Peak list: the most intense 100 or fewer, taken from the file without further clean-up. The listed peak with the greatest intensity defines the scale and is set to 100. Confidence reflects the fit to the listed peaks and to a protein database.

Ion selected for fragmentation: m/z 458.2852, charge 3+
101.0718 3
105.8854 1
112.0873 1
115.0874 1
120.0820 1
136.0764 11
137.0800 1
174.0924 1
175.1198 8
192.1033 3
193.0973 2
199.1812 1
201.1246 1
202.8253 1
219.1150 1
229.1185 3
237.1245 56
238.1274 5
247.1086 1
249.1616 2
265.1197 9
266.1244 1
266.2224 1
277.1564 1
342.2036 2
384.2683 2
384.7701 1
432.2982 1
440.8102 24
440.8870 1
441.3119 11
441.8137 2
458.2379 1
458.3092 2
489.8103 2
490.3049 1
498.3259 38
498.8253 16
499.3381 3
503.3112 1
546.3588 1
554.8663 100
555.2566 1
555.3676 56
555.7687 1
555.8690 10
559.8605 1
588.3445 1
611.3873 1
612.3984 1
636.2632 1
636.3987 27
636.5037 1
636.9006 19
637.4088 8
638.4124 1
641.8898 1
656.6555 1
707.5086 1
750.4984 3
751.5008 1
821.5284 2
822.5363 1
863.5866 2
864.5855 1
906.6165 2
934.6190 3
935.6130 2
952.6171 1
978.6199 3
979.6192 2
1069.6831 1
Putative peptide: TYIDLIRPLLR
Assignment confidence: secure, 99%
Could also be: none close
Modifications: none; Molecular formula: C64H109N17O16; Intensity explained: 90%; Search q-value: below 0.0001; Source protein: Cobalt-precorrin-3B C(17)-methyltransferase (DEACI_2577, A0A8S0XC25); Protein positions: 20-30; Protein's organism: Acididesulfobacillus acetoxydans
Peak assignments:
ion	m/z
imm. R-NH3	112.0873
imm. Y	136.0764
imm. Y iso1	137.0800
y1	175.1198
internal ID-CO	201.1246
internal ID	229.1185
a2	237.1245
a2 iso1	238.1274
b2-H2O	247.1086
internal YI-CO	249.1616
b2	265.1197
b2 iso1	266.1244
internal YI	277.1564
internal IDL	342.2036
y6++	384.2683
y6++ iso1	384.7701
y7-NH3++	432.2982
y7++	440.8102
y7++ iso1	441.3119
y7++ iso2	441.8137
y8-NH3++	489.8103
y8++	498.3259
y8++ iso1	498.8253
y9-NH3++	546.3588
y9++	554.8663
y9++ iso1	555.3676
y9++ iso2	555.8690
y10++	636.3987
y10++ iso1	636.9006
y6-NH3	750.4984
y6-NH3 iso1	751.5008
y7-NH3	863.5866
y7-NH3 iso1	864.5855
y8-NH3	978.6199
y8-NH3 iso1	979.6192

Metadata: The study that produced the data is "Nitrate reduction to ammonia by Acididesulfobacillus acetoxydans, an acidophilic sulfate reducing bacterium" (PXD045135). This one is from Acididesulfobacillus acetoxydans. Sample conditions: strain: DSM 29876; material: cells; medium: anoxic basal medium with glycerol and yeast extract; time: mid-exponential phase; treatment: nitrate as electron acceptor (20 mM nitrate). Digestion of the proteins employed trypsin. Precursors were fragmented using HCD; instrument: Orbitrap Exploris 480.